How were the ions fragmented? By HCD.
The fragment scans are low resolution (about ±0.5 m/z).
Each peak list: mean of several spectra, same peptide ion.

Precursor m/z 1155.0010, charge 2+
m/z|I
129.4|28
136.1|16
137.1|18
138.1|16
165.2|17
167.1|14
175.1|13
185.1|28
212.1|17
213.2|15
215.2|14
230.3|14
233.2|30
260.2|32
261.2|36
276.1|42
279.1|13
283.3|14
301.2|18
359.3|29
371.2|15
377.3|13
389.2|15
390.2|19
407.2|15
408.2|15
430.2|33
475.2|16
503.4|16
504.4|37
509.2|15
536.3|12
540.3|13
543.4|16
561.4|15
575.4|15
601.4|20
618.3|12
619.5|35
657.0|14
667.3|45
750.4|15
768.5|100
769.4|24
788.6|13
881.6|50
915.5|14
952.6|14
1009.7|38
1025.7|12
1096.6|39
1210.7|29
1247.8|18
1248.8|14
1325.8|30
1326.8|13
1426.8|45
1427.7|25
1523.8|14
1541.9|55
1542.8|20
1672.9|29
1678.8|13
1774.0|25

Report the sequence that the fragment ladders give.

The precursor sits at m/z 1155.0010 with charge 2+, so the neutral mass is 2307.987 Da.

Reading the y ions from the C-terminus, with water plus a proton (19.018) as the start:
y2 260.2: +241.2 = tentatively K/Q + L/I, order unknown
y4 504.4: +244.2 = tentatively D + E, or F + P, or L/I + M, or M(+15.99) + P, order unknown
y5 667.3: +162.9 = Y
y6 768.5: +101.2 = T
y7 881.6: +113.1 = L/I
y8 952.6: +71.0 = A
y9 1009.7: +57.1 = G
y10 1096.6: +86.9 = S
y11 1210.7: +114.1 = N
y12 1325.8: +115.1 = D
y13 1426.8: +101.0 = T
y14 1541.9: +115.1 = D
y15 1672.9: +131.0 = M
y16 1774.0: +101.1 = T
Step from the final y ion to the whole peptide (MH+): 535.0 = a gap that this step does not resolve

Reading from the N-terminal end, the b series starts at a proton (1.007):
b2 261.2: +260.2 = tentatively E + M, or F + L/I, or L/I + M(+15.99), or P + Y, order unknown
b3 408.2: +147.0 = F
b4 536.3: +128.1 = K/Q

Result: <gap 260.2>F(K/Q)TMDTDNSGALTY<gap 244.2><gap 241.2>, incomplete where a mass is shown. Any L could be I.

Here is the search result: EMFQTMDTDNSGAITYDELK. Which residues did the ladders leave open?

EM weighs 260.083, for the gap of 260.2.
DE weighs 244.070, for the gap of 244.2.
LK weighs 241.179, for the gap of 241.2.
The peptide's calculated mass is 2307.988 Da.

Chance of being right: 99%
Peak assignments: y2 = 260.2, y4 = 504.4, y5 = 667.3, y6 = 768.5, y7 = 881.6, y8 = 952.6, y9 = 1009.7, y10 = 1096.6, y11 = 1210.7, y12 = 1325.8, y13 = 1426.8, y14 = 1541.9, y15 = 1672.9, y16 = 1774.0, b2 = 261.2, b3 = 408.2, b4 = 536.3, b3-H2O = 390.2, b5-H2O = 619.5, b6-H2O = 750.4, a2 = 233.2, b14-H2O or y14-H2O = 1523.8, y6 M+1 = 769.4, y12 M+1 = 1326.8, y13 M+1 = 1427.7, y14 M+1 = 1542.8